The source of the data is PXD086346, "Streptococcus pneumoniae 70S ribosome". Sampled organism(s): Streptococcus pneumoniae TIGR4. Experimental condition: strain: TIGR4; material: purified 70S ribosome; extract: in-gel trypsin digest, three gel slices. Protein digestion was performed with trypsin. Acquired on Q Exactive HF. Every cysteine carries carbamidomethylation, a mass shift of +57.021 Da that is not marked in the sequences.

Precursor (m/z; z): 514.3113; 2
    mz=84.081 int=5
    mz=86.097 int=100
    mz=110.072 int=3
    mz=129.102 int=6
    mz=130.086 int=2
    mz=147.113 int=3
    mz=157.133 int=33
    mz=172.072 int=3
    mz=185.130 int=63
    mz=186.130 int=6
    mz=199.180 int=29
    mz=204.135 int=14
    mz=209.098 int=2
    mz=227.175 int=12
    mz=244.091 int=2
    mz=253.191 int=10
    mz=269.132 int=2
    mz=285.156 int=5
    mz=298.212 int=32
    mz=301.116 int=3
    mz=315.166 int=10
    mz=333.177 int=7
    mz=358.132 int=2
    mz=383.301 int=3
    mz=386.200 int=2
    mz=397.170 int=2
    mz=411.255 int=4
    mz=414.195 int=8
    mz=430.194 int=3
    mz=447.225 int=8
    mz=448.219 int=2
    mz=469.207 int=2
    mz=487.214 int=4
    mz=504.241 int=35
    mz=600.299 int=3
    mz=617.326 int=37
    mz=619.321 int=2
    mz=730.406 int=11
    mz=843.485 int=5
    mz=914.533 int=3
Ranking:
1. IALIIGNEGK | 99%
PTMs: none | Molecular formula: C46H82N12O14 | Calculated mass: 1026.6073 Da | Precursor error: +0.7 ppm | Explained intensity: 90% | Backbone bonds with an ion: 9 of 9 | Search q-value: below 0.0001 | From protein: RNA methyltransferase, TrmH family, group 3 (SP_1457, A0A0H2UQY3) | Precursor neutral mass: 1026.608 Da | Order not shown by the fragments: none
Peak assignments:
    mz=84.081 int=5 <imm. K-NH3>
    mz=86.097 int=100 <imm. L/I>
    mz=110.072 int=3 <?>
    mz=129.102 int=6 <y(1)-H2O>
    mz=130.086 int=2 <y(1)-NH3>
    mz=147.113 int=3 <y(1)>
    mz=157.133 int=33 <a(2)>
    mz=172.072 int=3 <GN internal>
    mz=185.130 int=63 <b(2)>
    mz=186.130 int=6 <?>
    mz=199.180 int=29 <LI-CO internal>
    mz=204.135 int=14 <y(2)>
    mz=209.098 int=2 <?>
    mz=227.175 int=12 <LI internal>
    mz=244.091 int=2 <NE internal>
    mz=253.191 int=10 <?>
    mz=269.132 int=2 <?>
    mz=285.156 int=5 <IGN internal>
    mz=298.212 int=32 <b(3)>
    mz=301.116 int=3 <GNE internal>
    mz=315.166 int=10 <y(3)-H2O>
    mz=333.177 int=7 <y(3)>
    mz=358.132 int=2 <?>
    mz=383.301 int=3 <?>
    mz=386.200 int=2 <?>
    mz=397.170 int=2 <?>
    mz=411.255 int=4 <?>
    mz=414.195 int=8 <?>
    mz=430.194 int=3 <y(4)-NH3>
    mz=447.225 int=8 <y(4)>
    mz=448.219 int=2 <?>
    mz=469.207 int=2 <?>
    mz=487.214 int=4 <y(5)-NH3>
    mz=504.241 int=35 <y(5)>
    mz=600.299 int=3 <y(6)-NH3>
    mz=617.326 int=37 <y(6)>
    mz=619.321 int=2 <?>
    mz=730.406 int=11 <y(7)>
    mz=843.485 int=5 <y(8)>
    mz=914.533 int=3 <y(9)>